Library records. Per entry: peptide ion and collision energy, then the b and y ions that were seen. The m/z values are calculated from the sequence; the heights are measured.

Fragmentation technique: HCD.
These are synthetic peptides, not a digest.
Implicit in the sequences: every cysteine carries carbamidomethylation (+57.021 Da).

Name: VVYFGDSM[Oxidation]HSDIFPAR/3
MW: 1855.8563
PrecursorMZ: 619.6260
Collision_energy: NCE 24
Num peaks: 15
175.119 1 y1
199.144 31 b2
343.209 7 y3
362.207 7 b3
490.277 4 y4
588.777 5 y10^2
603.361 3 y5
646.290 3 y11^2
674.801 41 y12^2
718.388 2 y6
748.335 37 y13^2
805.420 3 y7
829.867 100 y14^2
879.401 7 y15^2
942.479 2 y8

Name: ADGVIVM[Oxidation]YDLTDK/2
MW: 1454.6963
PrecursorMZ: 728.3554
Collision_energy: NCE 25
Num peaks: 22
147.113 1 y1
187.071 6 b2
244.093 24 b3
262.140 3 y2
343.161 57 b4
363.187 8 y3
456.245 26 b5
476.271 8 y4
500.736 2 y8^2
555.314 15 b6
557.278 18 y9^2
591.298 7 y5
606.813 3 y10^2
635.323 2 y11^2
702.349 2 b7
754.362 21 y6
901.397 53 y7
980.439 2 b9
1000.466 95 y8
1093.523 2 b10
1113.550 100 y9
1269.640 2 y11

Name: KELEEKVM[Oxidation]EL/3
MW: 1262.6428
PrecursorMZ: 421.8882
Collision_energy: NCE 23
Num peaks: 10
132.102 26 y1
250.639 2 b4^2
258.145 4 b2
371.229 13 b3
428.742 13 b7^2
500.271 15 b4
502.260 39 b8^2
566.781 100 b9^2
629.314 13 b5
757.409 2 b6

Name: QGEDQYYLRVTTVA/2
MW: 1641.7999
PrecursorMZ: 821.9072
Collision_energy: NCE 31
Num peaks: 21
186.087 22 b2
189.123 33 y2
290.171 6 y3
315.130 26 b3
430.157 45 b4
558.215 6 b5
577.267 10 b9^2
626.801 9 b10^2
646.388 44 y6
677.325 8 b11^2
759.472 57 y7
777.383 7 b13^2
922.536 100 y8
1085.599 69 y9
1153.527 10 b9
1213.658 35 y10
1252.596 8 b10
1328.684 27 y11
1353.643 6 b11
1457.727 15 y12
1514.749 10 y13

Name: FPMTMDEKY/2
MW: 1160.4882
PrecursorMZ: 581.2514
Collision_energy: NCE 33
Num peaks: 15
182.081 38 y1
245.128 46 b2
310.176 52 y2
376.169 10 b3
439.219 34 y3
477.217 7 b4
507.717 100 y8^2
554.246 23 y4
685.286 28 y5
723.284 27 b6
786.334 93 y6
852.327 9 b7
917.374 89 y7
980.422 3 b8
1014.427 38 y8

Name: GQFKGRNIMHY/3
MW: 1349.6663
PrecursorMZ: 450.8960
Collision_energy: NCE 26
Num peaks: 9
182.081 22 y1
186.087 27 b2
319.140 11 y2
445.719 18 y7^2
509.766 27 y8^2
516.774 16 b9^2
583.300 100 y9^2
585.303 44 b10^2
1032.541 4 b9

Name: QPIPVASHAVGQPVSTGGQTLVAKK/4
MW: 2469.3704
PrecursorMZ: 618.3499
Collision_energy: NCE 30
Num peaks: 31
147.113 12 y1
226.119 2 b2
275.208 10 y2
339.203 12 b3
346.245 20 y3
422.766 2 y8^2
429.254 10 y13^3
445.313 20 y4
451.277 15 y9^2
501.801 20 y10^2
529.293 22 b11^2
545.317 29 y11^2
558.397 15 y5
593.322 17 b12^2
622.346 5 y19^3
643.377 73 y13^2
646.025 20 y20^3
659.445 22 y6
679.048 12 y21^3
711.399 59 y22^3
735.917 17 y15^2
785.452 20 y16^2
787.504 5 y7
820.970 12 y17^2
844.525 20 y8
901.547 44 y9
933.016 5 y19^2
1002.594 27 y10
1089.626 100 y11
1188.695 5 y12
1285.747 12 y13

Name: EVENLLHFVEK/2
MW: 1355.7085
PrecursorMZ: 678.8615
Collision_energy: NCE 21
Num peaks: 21
147.113 42 y1
229.118 37 b2
276.155 42 y2
358.161 16 b3
375.224 21 y3
472.204 16 b4
500.285 16 y8^2
522.292 53 y4
564.806 100 y9^2
585.288 37 b5
614.340 37 y10^2
659.351 84 y5
698.372 21 b6
772.435 79 y6
835.431 26 b7
885.519 16 y7
982.499 11 b8
999.562 32 y8
1081.568 26 b9
1128.605 42 y9
1210.610 32 b10

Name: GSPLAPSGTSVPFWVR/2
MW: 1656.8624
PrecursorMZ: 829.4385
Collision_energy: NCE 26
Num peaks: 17
242.114 2 b3
274.187 1 y2
355.198 8 b4
426.235 34 b5
616.825 21 y11^2
652.343 10 y12^2
704.388 13 y5
757.412 29 y14^2
803.456 2 y6
890.488 3 y7
954.489 2 b11
991.536 2 y8
1048.557 3 y9
1135.589 3 y10
1232.642 100 y11
1303.679 10 y12
1416.763 2 y13

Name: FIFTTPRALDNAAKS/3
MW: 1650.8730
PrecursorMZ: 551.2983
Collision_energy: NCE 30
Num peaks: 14
234.145 20 y2
261.160 28 b2
305.182 5 y3
376.219 1 y4
408.228 1 b3
490.262 5 y5
509.276 1 b4
521.786 6 y10^2
572.309 7 y11^2
622.833 19 y12^2
674.356 2 b12^2
696.367 100 y13^2
752.910 8 y14^2
1042.564 1 y10